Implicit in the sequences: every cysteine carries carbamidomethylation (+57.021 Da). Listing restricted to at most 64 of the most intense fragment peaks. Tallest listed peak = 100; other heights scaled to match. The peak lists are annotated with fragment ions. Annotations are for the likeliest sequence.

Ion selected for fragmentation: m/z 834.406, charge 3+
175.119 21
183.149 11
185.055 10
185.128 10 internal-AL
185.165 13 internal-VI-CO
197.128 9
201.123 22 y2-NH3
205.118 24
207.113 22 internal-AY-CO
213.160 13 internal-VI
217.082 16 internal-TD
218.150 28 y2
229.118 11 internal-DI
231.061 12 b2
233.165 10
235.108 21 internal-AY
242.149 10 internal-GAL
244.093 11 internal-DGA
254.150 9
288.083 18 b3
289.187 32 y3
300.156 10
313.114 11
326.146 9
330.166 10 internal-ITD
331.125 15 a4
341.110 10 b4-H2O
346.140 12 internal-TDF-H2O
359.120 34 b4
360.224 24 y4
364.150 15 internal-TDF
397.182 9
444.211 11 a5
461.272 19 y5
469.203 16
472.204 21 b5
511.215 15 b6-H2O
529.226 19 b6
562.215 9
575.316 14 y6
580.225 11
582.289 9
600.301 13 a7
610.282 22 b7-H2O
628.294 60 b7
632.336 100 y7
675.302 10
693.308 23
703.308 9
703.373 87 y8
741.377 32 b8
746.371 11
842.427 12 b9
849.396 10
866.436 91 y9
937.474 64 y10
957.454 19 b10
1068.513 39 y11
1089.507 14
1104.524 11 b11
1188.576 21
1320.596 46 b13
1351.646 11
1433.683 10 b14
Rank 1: N[Deamidated]DGALGVITDFTDIMAYAGNTAAAK
Assignment confidence: probable
Calculated mass: 2500.1792 Da
Backbone bonds with an ion: 21 of 24
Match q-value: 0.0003
Order not fixed by the main ion series: N1-D2, T12-D13, A24-K25

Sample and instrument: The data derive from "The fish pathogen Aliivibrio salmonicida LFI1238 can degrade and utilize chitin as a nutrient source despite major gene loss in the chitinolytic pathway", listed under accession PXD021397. This sample is of Aliivibrio salmonicida LFI1238 origin. Conditions of this sample: strain: LFI1238; medium: minimal medium with 1% beta-chitin as sole carbon source; time: mid-exponential phase. Digest: trypsin. Acquired on Q Exactive with HCD.